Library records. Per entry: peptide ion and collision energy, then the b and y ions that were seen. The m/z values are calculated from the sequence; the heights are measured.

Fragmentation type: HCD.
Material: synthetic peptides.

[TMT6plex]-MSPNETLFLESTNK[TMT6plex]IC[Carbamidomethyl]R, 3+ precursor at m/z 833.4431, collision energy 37
175.12 / 67 <y1>
335.15 / 13 <y2>
361.21 / 65 <b1>
403.25 / 2 <y4²⁺>
448.23 / 100 <y3>
460.27 / 4 <y5²⁺>
510.79 / 9 <y6²⁺>
545.30 / 7 <b3>
554.31 / 35 <y7²⁺>
618.83 / 11 <y8²⁺>
659.34 / 41 <b4>
675.37 / 13 <y9²⁺>
748.91 / 17 <y10²⁺>
788.38 / 35 <b5>
805.45 / 13 <y11²⁺>
855.97 / 13 <y12²⁺>
889.43 / 61 <b6>
919.53 / 7 <y5>
977.52 / 7 <y14²⁺>
1002.51 / 41 <b7>
1020.58 / 9 <y6>
1026.05 / 24 <b14²⁺>
1069.56 / 13 <y16²⁺>
1107.61 / 37 <y7>
1149.58 / 28 <b8>
1162.61 / 24 <b16²⁺>
1236.66 / 37 <y8>
1262.67 / 7 <b9>
1349.74 / 33 <y9>
1391.71 / 4 <b10>
1496.81 / 20 <y10>
1609.89 / 7 <y11>

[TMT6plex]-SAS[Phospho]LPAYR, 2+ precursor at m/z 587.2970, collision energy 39
175.12 / 100 <y1>
317.20 / 27 <b1>
338.18 / 10 <y2>
388.24 / 19 <b2>
409.22 / 4 <y3>
506.27 / 46 <y4>
619.36 / 21 <y5>
668.32 / 2 <b4>
836.41 / 2 <b6>

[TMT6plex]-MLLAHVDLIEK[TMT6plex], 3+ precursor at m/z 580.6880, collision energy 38
361.21 / 6 <b1>
376.28 / 25 <y1>
398.24 / 49 <b5²⁺>
447.78 / 7 <b6²⁺>
474.29 / 14 <b2>
505.29 / 100 <b7²⁺>
541.82 / 2 <y7²⁺>
561.83 / 7 <b8²⁺>
587.38 / 30 <b3>
618.40 / 28 <y3>
658.42 / 91 <b4>
731.49 / 15 <y4>
795.47 / 5 <b5>
846.51 / 26 <y5>
945.58 / 8 <y6>

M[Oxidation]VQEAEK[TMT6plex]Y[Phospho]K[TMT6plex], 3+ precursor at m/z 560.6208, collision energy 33
247.11 / 30 <b2>
375.17 / 21 <b3>
376.28 / 15 <y1>
488.79 / 43 <y3²⁺>
504.21 / 7 <b4>
553.31 / 27 <y4²⁺>
588.83 / 100 <y5²⁺>
619.31 / 14 <y2>
653.35 / 78 <y6²⁺>
717.38 / 37 <y7²⁺>
766.91 / 22 <y8²⁺>

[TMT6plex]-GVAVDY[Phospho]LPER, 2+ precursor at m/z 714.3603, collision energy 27
175.12 / 77 <y1>
287.19 / 12 <b1>
304.16 / 6 <y2>
386.26 / 39 <b2>
401.21 / 35 <y3>
457.30 / 26 <b3>
514.30 / 5 <y4>
556.37 / 22 <b4>
671.39 / 100 <b5>
757.33 / 81 <y5>
872.35 / 16 <y6>
914.42 / 13 <b6>
971.42 / 8 <y7>
1027.51 / 40 <b7>
1042.46 / 21 <y8>
1141.53 / 5 <y9>
1253.60 / 25 <b9>

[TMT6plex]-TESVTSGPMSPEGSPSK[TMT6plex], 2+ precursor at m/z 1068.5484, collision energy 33
331.22 / 17 <b1>
376.28 / 23 <y1>
460.26 / 34 <b2>
547.29 / 33 <b3>
560.36 / 100 <y3>
646.36 / 53 <b4>
647.39 / 26 <y4>
704.41 / 49 <y5>
747.41 / 37 <b5>
833.46 / 5 <y6>
834.44 / 35 <b6>
891.46 / 39 <b7>
930.51 / 79 <y7>
1017.54 / 29 <y8>
1119.56 / 17 <b9>
1206.59 / 28 <b10>
1245.63 / 21 <y10>
1302.66 / 18 <y11>
1389.69 / 13 <y12>
1432.68 / 5 <b12>
1490.74 / 11 <y13>